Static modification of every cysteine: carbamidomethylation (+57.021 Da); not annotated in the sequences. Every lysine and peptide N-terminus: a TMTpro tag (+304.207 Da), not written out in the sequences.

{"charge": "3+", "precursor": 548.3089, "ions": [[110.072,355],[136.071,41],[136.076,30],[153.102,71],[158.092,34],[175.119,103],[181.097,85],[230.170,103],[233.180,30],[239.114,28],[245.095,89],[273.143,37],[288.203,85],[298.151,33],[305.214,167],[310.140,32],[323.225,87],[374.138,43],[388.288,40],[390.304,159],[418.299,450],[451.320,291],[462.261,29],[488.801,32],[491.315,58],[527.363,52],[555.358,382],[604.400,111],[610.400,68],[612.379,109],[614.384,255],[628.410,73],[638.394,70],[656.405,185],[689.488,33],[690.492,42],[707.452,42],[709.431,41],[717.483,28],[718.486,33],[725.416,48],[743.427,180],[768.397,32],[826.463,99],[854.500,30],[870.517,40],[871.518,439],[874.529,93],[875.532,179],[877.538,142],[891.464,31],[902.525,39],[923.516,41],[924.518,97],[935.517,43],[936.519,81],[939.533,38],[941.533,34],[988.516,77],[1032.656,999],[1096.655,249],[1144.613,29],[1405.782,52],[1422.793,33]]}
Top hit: IHTPM(ox)EYK (99%)
PTMs: oxidation on M5 | Monoisotopic mass: 1641.9046 Da | Backbone bonds with an ion: 6 of 7 | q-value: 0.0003 | Residues the ladder does not order: P4-M5
Peak annotations: 451.320 y1 +K; 614.384 y2 +Y; 743.427 y3 +E; 418.299 b1 +I; 555.358 b2 +H; 656.405 b3 +T; 725.416 y3-H2O; 826.463 y4-CH4SO; 923.516 y5-CH4SO; 638.394 b3-H2O; 390.304 a1; 527.363 a2; 628.410 a3; 374.138 internal PM(ox)E; 110.072 Imm-H; 136.076 Imm-Y; 305.214 tag ion

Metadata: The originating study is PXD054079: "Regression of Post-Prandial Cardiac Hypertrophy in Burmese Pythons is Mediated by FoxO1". The sample is from Python bivittatus. Recorded for this sample: material: heart ventricle tissue; mixed: pooled feeding timepoints (TMT multiplex). The enzyme used for digestion was trypsin. Instrument = Q Exactive HF-X. Fragments with a clear isotope pattern were recalculated as singly charged ions.